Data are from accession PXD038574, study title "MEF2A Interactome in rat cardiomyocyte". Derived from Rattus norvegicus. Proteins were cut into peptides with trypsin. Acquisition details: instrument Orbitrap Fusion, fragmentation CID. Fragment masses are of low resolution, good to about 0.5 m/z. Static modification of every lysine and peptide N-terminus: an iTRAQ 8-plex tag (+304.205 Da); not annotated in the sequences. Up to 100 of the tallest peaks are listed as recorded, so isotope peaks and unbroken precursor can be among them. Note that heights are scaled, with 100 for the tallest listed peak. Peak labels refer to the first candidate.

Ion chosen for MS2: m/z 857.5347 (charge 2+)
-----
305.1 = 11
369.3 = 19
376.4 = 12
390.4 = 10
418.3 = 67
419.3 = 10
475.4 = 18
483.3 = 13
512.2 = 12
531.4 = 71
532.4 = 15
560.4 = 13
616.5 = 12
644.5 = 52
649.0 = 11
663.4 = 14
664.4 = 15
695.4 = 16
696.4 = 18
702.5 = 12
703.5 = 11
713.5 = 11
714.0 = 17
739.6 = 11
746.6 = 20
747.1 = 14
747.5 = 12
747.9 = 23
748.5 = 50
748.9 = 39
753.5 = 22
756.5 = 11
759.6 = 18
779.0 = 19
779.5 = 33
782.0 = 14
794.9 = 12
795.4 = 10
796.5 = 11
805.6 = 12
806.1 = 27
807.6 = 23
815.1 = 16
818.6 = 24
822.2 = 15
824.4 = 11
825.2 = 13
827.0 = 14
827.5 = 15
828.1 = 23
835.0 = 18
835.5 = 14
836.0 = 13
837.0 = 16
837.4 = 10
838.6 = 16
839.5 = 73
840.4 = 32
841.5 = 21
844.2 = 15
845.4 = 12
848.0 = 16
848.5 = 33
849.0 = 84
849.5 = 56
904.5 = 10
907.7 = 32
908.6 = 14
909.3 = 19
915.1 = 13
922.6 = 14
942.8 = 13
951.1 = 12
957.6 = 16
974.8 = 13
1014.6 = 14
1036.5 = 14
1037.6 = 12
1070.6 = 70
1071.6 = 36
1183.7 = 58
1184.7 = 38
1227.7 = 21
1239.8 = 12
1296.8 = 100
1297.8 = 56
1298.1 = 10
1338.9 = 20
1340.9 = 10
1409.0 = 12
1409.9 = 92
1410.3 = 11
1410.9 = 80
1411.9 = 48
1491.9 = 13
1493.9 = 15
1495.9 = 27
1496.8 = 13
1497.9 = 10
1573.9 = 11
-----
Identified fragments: 475.4: y4; 907.7: y5; 1070.6: y6; 1183.7: y7; 1296.8: y8; 649.0: y8^2+; 418.3: b1; 531.4: b2; 644.5: b3; 807.6: b4; 1239.8: b5; 1338.9: b6; 390.4: a1; 616.5: a3; 849.0: prec-H2O^2+; 419.3: b1 13C; 532.4: b2 13C; 908.6: y5 13C; 1071.6: y6 13C; 1184.7: y7 13C; 1297.8: y8 13C
ID: LLIYKVSNR (confidence 0.99)
Molecular formula: C65[13C]14H136N20[15N]2O19
Calculated monoisotopic mass: 1713.0762 Da
Share of listed intensity explained: 34%
Residues whose order the peaks leave open: S7-R9